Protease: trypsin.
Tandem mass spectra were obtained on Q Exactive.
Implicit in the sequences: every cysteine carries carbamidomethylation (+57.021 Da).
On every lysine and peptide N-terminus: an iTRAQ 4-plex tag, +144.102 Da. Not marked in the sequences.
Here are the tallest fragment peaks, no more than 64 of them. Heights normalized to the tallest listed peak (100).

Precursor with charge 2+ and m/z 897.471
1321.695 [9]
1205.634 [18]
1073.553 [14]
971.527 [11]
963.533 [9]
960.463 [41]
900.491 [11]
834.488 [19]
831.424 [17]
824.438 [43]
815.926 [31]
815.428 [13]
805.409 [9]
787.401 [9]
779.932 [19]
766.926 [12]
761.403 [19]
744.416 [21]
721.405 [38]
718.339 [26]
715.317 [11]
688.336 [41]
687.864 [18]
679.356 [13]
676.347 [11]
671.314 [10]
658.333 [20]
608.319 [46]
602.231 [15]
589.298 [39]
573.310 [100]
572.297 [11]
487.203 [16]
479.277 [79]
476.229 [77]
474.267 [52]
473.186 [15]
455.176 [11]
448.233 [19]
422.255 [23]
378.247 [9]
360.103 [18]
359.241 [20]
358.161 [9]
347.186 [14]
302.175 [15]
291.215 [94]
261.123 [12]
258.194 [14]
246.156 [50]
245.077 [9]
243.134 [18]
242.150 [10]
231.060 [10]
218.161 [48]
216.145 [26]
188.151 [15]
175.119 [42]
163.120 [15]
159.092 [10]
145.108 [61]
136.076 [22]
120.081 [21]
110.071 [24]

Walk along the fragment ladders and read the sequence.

The neutral mass is 1792.927 Da for the 2+ precursor at m/z 897.471.

The y ions, taken from the C-terminus, build up from water plus a proton (19.018):
y1 291.215: +272.197 = K(+144.10)
y2 422.255: +131.040 = M
y3 479.277: +57.022 = G
y4 608.319: +129.042 = E
y5 721.405: +113.086 = L/I
y6 834.488: +113.083 = L/I
y7 963.533: +129.045 = E
Step from the last y ion to MH+: 830.40 = a stretch of undetermined residues

b ladder as read from the N-terminus, with a proton (1.007) as the base:
b1 246.156: +245.149 = T with the terminal +144.10
b2 359.241: +113.085 = L/I
b3 474.267: +115.026 = possibly D
b4 589.298: +115.031 = D
b5 718.339: +129.041 = E
b6 831.424: +113.085 = L/I
b7 960.463: +129.039 = E
b8 1073.553: +113.090 = L/I

Reading, N- to C-terminus: TL<115.026>DELELLEGMK (unresolved stretches are given as masses). Leu and Ile weigh the same, so both are written L.

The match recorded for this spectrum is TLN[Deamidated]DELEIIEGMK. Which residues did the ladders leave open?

N[Deamidated] weighs 115.027, for the gap of 115.026.
Whole peptide: calculated 1792.937 Da, measured 1792.927.

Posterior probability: 99%
Ion assignments: whole tag at 145.108, a1 at 218.161, b1 at 246.156, y1 at 291.215, int. DEL at 358.161, b2 at 359.241, int. N[Deamidated]DE at 360.103, y2 at 422.255, int. LN[Deamidated]DE at 473.186, b3 at 474.267, y3 at 479.277, int. DELE at 487.203, b4 at 589.298, y4 at 608.319, b5 at 718.339, y5 at 721.405, b6 at 831.424, y6 at 834.488, b7 at 960.463, y7 at 963.533, b8 at 1073.553